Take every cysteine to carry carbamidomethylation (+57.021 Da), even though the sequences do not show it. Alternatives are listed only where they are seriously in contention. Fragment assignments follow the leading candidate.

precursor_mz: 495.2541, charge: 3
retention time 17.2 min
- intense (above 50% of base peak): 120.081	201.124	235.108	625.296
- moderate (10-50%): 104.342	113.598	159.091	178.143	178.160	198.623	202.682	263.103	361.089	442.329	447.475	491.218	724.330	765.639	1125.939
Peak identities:
  625.30 y(4)
  263.10 b(2) +DF
  491.22 b(4) +ID
  235.11 a(2)
  120.08 F immonium
  159.09 W immonium
Rank 1: DFIDLAALWYEK
Posterior probability: 90%
Mods: none
Calculated mass: 1482.7395 Da
Precursor error: +0.7 ppm
Explained intensity: 56%
Bonds covered: 3 of 11
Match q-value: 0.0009
Organism: Helicobacter pylori
Neutral mass: 1482.740 Da

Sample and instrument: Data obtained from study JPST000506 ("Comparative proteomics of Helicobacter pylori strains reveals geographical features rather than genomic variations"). Digestion protease: trypsin.